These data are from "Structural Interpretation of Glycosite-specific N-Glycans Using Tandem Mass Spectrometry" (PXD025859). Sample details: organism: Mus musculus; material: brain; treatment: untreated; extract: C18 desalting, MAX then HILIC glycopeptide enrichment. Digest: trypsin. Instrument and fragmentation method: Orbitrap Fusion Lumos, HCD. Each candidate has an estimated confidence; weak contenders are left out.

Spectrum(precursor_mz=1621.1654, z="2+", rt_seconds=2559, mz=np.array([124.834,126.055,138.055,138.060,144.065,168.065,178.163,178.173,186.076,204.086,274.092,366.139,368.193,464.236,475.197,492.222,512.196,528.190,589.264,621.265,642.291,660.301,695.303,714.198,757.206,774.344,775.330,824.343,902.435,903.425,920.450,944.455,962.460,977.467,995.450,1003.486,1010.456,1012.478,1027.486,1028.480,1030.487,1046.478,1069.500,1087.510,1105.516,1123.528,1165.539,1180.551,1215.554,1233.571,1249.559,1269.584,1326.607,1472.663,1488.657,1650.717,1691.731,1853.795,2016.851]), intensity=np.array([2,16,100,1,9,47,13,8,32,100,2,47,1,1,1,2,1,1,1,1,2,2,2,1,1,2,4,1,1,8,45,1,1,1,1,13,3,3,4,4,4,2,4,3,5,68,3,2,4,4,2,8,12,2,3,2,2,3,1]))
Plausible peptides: {"LSVEC[Carbamidomethyl]ANK carrying about 2321 Da of N-glycan of unsettled composition": "90%"}
Neutral mass: 3240.316 Da
Marked peaks: HexNAc fragment oxonium 138.055; HexNAc fragment oxonium 144.065; HexNAc-2H2O oxonium 168.065; HexNAc-H2O oxonium 186.076; HexNAc oxonium 204.086; HexHexNAc oxonium 366.139; y4-NH3 475.197; y4 492.222; HexHexNAcFuc oxonium 512.196; Hex2HexNAc oxonium 528.190; b5 589.264; y5 621.265; b6-H2O 642.291; b6 660.301; b7 774.344; Y0 920.450; Y1 1123.528; Y1+Fuc 1269.584; Y2 1326.607; Y2+Fuc 1472.663; Y3 1488.657; Y4 1650.717